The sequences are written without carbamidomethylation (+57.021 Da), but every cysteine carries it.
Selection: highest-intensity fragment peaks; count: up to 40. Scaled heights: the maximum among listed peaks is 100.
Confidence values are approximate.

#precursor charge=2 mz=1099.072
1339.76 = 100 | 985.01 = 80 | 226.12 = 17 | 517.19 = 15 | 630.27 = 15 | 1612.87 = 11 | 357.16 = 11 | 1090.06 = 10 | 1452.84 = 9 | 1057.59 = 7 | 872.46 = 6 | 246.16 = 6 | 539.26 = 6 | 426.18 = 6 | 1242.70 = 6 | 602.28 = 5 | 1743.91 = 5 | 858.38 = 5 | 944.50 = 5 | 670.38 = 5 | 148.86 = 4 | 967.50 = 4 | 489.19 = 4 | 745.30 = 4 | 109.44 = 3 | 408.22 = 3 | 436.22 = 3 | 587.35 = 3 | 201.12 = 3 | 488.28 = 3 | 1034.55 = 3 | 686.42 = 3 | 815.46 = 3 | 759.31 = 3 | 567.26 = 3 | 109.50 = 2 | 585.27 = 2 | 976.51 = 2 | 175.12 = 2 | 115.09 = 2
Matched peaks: 175.12 y1, 201.12 a2, 226.12 internal PQ, 246.16 y2, 357.16 internal PQM, 436.22 b4-H2O, 488.28 y4, 517.19 internal PQMC, 567.26 b5-H2O, 585.27 b5, 587.35 y5, 630.27 internal PQMCI, 670.38 y12 2+, 686.42 y6, 745.30 b6, 815.46 y7, 858.38 b7, 872.46 y15 2+, 944.50 y8, 967.50 b17-H2O 2+, 985.01 y17 2+, 1034.55 y18 2+, 1057.59 y9, 1090.06 precursor-H2O 2+, 1242.70 y11, 1339.76 y12, 1452.84 y13, 1612.87 y14, 1743.91 y15
Candidates, best first:
- EVPQMCIPGKIEEVVLEAR [99%]
Molecular formula: C95H161N25O30S2; Explained intensity: 89%; Bonds covered: 15 of 18; Species: Homo sapiens

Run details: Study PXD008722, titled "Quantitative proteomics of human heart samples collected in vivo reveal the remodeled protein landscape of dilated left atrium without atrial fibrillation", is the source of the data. Biological source: Homo sapiens. Experimental condition: material: right atrium biopsy; clinical group: mitral valve regurgitation; fraction: 6. The protease here was trypsin. MS/MS on Q Exactive, fragmentation by HCD.